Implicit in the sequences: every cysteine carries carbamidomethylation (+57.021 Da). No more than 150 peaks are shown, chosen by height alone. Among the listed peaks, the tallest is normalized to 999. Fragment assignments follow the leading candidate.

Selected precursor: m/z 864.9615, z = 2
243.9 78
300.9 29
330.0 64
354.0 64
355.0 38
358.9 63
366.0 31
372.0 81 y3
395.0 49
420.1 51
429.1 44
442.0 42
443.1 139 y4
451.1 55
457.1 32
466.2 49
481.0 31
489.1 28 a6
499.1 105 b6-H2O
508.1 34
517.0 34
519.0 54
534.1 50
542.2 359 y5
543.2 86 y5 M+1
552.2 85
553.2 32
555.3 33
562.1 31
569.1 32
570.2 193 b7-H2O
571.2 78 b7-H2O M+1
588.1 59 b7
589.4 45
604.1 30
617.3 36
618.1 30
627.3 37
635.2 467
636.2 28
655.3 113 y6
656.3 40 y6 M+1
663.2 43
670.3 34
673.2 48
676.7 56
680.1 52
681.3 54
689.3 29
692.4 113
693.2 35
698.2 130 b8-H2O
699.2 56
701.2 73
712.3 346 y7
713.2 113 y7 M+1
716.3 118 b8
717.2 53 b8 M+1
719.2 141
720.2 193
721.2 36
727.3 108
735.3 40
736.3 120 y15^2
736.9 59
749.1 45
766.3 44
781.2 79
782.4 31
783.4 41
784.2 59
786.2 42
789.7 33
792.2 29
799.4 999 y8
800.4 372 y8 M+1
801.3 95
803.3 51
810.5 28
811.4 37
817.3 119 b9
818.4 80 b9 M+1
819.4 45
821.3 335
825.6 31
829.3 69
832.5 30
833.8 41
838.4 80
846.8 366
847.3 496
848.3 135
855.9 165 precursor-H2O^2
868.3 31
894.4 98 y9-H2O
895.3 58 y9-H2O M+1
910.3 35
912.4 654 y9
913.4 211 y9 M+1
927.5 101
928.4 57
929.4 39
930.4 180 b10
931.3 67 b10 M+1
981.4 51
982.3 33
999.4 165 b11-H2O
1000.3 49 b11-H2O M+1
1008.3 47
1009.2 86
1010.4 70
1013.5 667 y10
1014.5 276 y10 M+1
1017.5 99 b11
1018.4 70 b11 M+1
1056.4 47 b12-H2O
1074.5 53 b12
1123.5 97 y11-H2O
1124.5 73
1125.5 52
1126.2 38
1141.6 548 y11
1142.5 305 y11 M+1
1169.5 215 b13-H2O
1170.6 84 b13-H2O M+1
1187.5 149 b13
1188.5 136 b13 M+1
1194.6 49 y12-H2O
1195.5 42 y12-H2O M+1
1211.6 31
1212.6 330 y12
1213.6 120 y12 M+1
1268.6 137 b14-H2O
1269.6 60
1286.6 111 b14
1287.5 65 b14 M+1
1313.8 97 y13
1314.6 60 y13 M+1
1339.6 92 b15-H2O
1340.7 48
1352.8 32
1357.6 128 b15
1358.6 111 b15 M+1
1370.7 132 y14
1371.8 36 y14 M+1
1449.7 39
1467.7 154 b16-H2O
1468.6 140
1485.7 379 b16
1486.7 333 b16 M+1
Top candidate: AGETGTAQTISGIVAQPK (very strong)
Mods: none | Calculated monoisotopic mass: 1727.9054 Da | Error: +1.8 ppm | Share of listed intensity explained: 63% | Bonds covered: 14 of 17 | Protein: Gfo/Idh/MocA family oxidoreductase (HLI17_03250, A0A7Y2W3M9) | Residues: 353-370 | Measured neutral mass: 1727.908 Da | Order not shown by the fragments: A1-E3, P17-K18

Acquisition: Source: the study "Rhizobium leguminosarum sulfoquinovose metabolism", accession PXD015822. Taxon: Rhizobium cf. leguminosarum. Conditions of this sample: material: whole cell lysate; treatment: sulfoquinovose. Digest: trypsin. Instrument: LTQ Orbitrap Elite, CID. Fragment masses are of low resolution, good to about 0.5 m/z.